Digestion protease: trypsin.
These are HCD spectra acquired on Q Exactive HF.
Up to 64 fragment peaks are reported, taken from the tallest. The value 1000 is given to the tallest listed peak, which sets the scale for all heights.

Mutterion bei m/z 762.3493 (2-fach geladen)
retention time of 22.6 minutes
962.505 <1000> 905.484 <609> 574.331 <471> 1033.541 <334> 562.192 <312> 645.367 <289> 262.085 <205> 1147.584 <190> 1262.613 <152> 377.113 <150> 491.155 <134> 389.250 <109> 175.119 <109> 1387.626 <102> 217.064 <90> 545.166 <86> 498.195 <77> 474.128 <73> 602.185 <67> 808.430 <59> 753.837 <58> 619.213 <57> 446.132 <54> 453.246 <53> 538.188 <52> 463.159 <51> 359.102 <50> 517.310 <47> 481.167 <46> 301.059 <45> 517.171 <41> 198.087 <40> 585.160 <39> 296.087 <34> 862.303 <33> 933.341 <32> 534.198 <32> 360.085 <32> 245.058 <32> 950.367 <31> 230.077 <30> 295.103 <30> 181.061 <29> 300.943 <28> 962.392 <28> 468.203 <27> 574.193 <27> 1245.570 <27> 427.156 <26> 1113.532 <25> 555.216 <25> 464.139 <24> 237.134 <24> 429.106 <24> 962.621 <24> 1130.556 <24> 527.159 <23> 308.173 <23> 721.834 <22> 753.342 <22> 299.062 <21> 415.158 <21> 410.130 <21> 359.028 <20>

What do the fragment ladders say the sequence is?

Neutral precursor mass: 1522.684 Da, from m/z 762.3493 at charge 2+.

The y ions, taken from the C-terminus, build up from water plus a proton (19.018):
y1 175.119: +156.101 = R
y? 389.250: +214.131 = a gap consistent with L/I + T
y? 517.310: +128.060 = Q
y? 574.331: +57.021 = G
y? 645.367: +71.036 = A
y? 808.430: +163.063 = Y
y? 905.484: +97.054 = P
y? 962.505: +57.021 = G
y? 1033.541: +71.036 = A
y? 1147.584: +114.043 = N
y? 1262.613: +115.029 = D
Beyond the last y ion, up to the whole peptide (MH+): 261.08 = a gap consistent with C(+57.02) + T, or M(+15.99) + N

Stepping through the b ions from the N-terminus, beginning from a proton (1.007):
b2 262.085: +261.078 = a gap consistent with C(+57.02) + T, or M(+15.99) + N
b3 377.113: +115.028 = D
b4 491.155: +114.042 = N
b5 562.192: +71.037 = A
b6 619.213: +57.021 = G
b? 950.367: +331.154 = residues not identified by this step

These singly charged ions give only part of the sequence: [261.078]DNAGPYAGQ[214.131]R.

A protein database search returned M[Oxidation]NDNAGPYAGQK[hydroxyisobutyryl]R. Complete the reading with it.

M[Oxidation]N accounts for the 261.078 gap (calc. 261.078).
K[hydroxyisobutyryl] accounts for the 214.131 gap (calc. 214.132).
Calculated mass 1522.683 Da; observed 1522.684 Da.

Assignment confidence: probable, 90%
Ion assignments:
ion	m/z
y1	175.119
y2	389.250
y3	517.310
y4	574.331
y5	645.367
y6	808.430
y7	905.484
y7++	453.246
y8	962.505
y9	1033.541
y10	1147.584
y11	1262.613
b2	262.085
b3	377.113
b4	491.155
b5	562.192
b6	619.213
b9	950.367
y10-NH3	1130.556
b2-CH4SO	198.087
b2-NH3	245.058
b3-H2O	359.102
b3-NH3	360.085
b4-CH4SO	427.156
b4-NH3	474.128
b5-CH4SO	498.195
b5-NH3	545.166
b6-CH4SO	555.216
b6-NH3	602.185
b8-NH3	862.303
b9-NH3	933.341
a4	463.159
a5	534.198
prec-H2O++	753.342
prec-NH3++	753.837
ND internal	230.077
NDNA internal	415.158